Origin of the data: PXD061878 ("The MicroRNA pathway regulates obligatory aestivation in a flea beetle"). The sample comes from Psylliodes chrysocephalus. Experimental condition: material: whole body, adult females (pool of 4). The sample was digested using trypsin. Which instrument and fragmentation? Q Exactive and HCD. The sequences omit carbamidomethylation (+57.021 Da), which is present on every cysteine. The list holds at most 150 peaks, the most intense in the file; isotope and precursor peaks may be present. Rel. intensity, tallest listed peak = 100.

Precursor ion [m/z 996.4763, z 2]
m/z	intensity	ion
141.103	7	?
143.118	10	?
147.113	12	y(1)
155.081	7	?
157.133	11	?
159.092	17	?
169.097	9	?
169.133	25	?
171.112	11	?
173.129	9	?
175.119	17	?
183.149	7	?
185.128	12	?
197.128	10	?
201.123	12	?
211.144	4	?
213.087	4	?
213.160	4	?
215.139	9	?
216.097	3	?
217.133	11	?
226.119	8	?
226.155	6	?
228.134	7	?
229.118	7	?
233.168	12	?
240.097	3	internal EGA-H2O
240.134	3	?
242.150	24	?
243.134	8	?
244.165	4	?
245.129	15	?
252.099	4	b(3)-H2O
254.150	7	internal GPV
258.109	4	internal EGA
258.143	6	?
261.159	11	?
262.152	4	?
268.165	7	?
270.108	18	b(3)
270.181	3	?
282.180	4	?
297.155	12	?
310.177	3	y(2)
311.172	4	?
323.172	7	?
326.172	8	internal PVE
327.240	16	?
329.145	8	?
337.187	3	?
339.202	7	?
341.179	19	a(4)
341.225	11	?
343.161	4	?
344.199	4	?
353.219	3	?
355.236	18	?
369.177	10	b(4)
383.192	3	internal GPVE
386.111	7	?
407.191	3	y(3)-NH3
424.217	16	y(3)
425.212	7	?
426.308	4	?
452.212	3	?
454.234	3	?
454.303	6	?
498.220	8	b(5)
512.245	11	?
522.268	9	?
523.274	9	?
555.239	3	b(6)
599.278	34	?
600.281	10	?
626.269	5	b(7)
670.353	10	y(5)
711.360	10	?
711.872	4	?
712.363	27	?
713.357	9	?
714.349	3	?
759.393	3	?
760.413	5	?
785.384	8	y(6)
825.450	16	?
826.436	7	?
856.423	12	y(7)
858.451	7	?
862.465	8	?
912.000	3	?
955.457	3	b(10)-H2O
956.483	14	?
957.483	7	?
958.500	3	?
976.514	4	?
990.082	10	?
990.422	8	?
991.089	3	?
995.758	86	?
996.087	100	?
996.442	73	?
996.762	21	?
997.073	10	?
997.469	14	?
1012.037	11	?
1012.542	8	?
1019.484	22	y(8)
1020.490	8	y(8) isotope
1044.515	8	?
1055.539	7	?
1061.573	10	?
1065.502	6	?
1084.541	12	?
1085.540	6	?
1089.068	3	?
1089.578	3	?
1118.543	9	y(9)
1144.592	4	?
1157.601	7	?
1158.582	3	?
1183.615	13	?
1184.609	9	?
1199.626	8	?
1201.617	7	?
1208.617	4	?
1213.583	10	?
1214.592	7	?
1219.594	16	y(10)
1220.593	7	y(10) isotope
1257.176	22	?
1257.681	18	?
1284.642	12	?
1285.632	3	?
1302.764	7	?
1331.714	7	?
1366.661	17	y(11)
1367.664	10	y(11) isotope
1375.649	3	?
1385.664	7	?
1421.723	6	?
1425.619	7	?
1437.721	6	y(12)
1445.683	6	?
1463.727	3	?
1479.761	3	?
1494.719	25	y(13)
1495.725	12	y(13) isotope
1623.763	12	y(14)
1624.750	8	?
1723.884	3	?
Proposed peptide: N[+0.9840]GPVEGAFTVYADFVNYK - high, 95%
Calculated mass: 1990.9313 Da
Explained intensity: 20%
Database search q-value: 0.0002
Protein match: Peptidase C1A papain C-terminal domain-containing protein (PSYICH_LOCUS7939, A0A9P0G9G2)
Neutral mass: 1990.938 Da